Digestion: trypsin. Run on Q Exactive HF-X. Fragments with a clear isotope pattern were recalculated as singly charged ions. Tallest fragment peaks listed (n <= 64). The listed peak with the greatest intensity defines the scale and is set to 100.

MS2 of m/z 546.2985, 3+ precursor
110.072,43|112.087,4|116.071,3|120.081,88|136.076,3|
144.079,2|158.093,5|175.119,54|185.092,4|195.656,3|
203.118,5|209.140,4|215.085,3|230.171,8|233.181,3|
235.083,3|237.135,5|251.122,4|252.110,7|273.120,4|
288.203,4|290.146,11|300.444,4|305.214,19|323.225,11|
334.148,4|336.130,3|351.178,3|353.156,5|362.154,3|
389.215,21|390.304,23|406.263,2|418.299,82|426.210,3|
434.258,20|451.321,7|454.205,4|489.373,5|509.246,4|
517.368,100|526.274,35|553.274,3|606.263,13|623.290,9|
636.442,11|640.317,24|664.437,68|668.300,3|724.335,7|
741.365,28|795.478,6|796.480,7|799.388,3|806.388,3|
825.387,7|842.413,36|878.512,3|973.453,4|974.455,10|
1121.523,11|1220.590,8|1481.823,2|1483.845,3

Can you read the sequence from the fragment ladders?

Neutral mass 1635.874 Da (precursor m/z 546.2985, 3+).

y ladder from the C-terminus, baseline water + proton = 19.018:
y1 175.119: +156.101 = R
y2 290.146: +115.027 = D
y3 389.215: +99.069 = V
y4 526.274: +137.059 = H
y5 640.317: +114.043 = N
y6 741.365: +101.048 = T
y7 842.413: +101.048 = T
y8 973.453: +131.040 = M
Final y -> MH+: 663.43 = residues left unassigned

The b ions, taken from the N-terminus, build up from a proton (1.007):
b1 418.299: +417.292 = L/I with the terminal +304.21
b2 517.368: +99.069 = V
b3 664.437: +147.069 = F
b4 795.478: +131.041 = M

So the match is [TMTpro]-IVFMTTNHVDR, and its mass works out to 1635.873 Da. Telling L from I takes more than these masses.

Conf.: 99%
Labelled peaks:
- 517.368: b2+
- 120.081: imm. F
- 418.299: b1+
- 664.437: b3+
- 175.119: y1+
- 110.072: imm. H
- 842.413: y7+
- 526.274: y4+
- 741.365: y6+
- 640.317: y5+
- 390.304: a1+
- 389.215: y3+
- 305.214: cleaved tag
- 290.146: y2+
- 636.442: a3+
- 623.290: y5-NH3+
- 724.335: y6-NH3+
- 825.387: y7-NH3+
- 252.110: internal-NH
- 795.478: b4+
- 489.373: a2+
- 158.093: y1-NH3+
- 353.156: internal-TNH
- 237.135: internal-HV
- 973.453: y8+
- 273.120: y2-NH3+
- 112.087: imm. R-NH3
- 209.140: internal-HV-CO
- 509.246: y4-NH3+
- 454.205: internal-TTNH
- 351.178: internal-NHV
- 878.512: b5-H2O+